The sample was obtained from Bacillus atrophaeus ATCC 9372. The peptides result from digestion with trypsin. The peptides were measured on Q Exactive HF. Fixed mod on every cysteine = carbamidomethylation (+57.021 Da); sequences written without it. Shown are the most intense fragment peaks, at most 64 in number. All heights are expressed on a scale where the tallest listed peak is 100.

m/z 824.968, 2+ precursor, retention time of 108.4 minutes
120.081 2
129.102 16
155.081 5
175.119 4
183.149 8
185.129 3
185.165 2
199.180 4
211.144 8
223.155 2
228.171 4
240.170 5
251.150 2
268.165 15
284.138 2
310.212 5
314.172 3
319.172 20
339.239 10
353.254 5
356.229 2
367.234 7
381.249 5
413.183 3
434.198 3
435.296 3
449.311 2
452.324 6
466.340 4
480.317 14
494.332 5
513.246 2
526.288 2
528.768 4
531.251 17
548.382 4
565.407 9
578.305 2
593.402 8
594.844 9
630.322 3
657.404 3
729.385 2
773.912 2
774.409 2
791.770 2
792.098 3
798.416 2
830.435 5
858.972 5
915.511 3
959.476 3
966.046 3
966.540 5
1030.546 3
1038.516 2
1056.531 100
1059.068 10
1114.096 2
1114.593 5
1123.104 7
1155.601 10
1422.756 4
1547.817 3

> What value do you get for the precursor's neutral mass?
With 1.00728 as the proton mass, (m/z − 1.00728) × 2 = 1647.921 Da.

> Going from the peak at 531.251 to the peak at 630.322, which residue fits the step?
The residue mass of valine (V) is 99.068, which matches the gap of 99.071.

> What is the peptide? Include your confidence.
- LLGPIVPETVVPN[+0.9840]GSR, probability 99%

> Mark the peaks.
1056.531: y10, 319.172: y3, 531.251: y5, 268.165: int(LGP), 1155.601: y11, 565.407: a6, 183.149: int(PI-CO), 211.144: int(PI), 593.402: b6, 367.234: int(GPIV), 310.212: int(PIV), 381.249: b4, 353.254: a4, 830.435: y8, 494.332: b5, 155.081: int(GP), 466.340: a5, 175.119: y1, 199.180: a2, 1422.756: y14, 528.768: y10^2, 630.322: y6, 434.198: y4, 959.476: y9, 1038.516: y10-H2O, 729.385: y7, 578.305: y11^2, 513.246: y5-H2O, 526.288: int(PETVV)

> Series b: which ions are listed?
b4, b5 and b6.

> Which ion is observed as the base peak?
m/z 1056.531: y10, the last 10 residues (PETVVPNGSR), charge 1+.

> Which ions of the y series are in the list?
y1, y3, y4, y5, y6, y7, y8, y9, y10, y11 and y14.

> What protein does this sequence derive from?
2-methylcitrate dehydratase (prpD, A0ABM5LYS3), residues 58 to 73.